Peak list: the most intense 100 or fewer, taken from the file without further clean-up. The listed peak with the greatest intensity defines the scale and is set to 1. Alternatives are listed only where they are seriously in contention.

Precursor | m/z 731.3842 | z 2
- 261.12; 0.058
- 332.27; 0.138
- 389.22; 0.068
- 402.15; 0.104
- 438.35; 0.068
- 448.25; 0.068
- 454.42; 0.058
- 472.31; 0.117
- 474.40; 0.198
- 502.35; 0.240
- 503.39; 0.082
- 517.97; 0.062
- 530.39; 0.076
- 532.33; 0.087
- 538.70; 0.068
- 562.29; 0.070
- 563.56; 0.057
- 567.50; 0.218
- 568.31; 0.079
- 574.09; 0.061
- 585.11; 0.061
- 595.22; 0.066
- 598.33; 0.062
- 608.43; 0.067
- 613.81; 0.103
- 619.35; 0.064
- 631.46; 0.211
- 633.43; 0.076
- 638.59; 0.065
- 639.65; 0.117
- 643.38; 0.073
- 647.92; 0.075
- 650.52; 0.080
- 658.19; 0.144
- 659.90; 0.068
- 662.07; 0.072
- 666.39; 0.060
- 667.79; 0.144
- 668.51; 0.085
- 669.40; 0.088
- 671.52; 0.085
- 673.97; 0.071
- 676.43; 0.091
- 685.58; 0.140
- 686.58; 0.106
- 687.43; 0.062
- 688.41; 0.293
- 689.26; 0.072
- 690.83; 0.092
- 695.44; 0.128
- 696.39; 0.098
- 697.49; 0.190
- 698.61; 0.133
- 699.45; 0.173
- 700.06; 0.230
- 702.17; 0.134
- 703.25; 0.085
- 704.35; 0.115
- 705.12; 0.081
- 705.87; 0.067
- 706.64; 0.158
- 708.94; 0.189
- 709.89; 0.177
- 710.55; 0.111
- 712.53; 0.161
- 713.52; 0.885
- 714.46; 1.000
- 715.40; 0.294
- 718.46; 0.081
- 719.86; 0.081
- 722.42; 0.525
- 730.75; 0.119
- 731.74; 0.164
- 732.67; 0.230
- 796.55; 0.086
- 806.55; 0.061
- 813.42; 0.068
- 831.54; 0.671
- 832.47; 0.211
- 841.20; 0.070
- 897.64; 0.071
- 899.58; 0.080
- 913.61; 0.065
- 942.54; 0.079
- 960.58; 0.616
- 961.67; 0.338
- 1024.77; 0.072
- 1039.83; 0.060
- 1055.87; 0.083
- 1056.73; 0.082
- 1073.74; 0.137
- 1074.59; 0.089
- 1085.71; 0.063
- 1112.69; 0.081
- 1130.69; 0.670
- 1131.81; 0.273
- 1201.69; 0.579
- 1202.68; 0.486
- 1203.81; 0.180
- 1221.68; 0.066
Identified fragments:
m/z 532.33: y5
m/z 633.43: y6
m/z 831.54: y8
m/z 960.58: y9
m/z 1073.74: y10
m/z 1130.69: y11
m/z 1201.69: y12
m/z 261.12: b2
m/z 332.27: b3
m/z 389.22: b4
m/z 502.35: b5
m/z 631.46: b6
m/z 813.42: y8-H2O
m/z 942.54: y9-H2O
m/z 1112.69: y11-H2O
m/z 714.46: b7-H2O
m/z 474.40: a5
m/z 722.42: precursor-H2O++
m/z 503.39: b5 isotope
m/z 715.40: b7-H2O isotope
m/z 832.47: y8 isotope
m/z 961.67: y9 isotope
m/z 1131.81: y11 isotope
Candidate: M[Oxidation]IAGLETPTSGQIK (very strong)
PTMs: oxidation on M1
Calculated mass: 1460.7545 Da
Intensity explained: 43%
Bond coverage: 7 of 13
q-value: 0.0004
Taxon: Butyrivibrio fibrisolvens
Neutral mass: 1460.754 Da

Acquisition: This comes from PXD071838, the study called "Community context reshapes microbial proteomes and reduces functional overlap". For digestion, trypsin was used. MS2 fragmentation method: CID. Fragment tolerance: 0.5 m/z.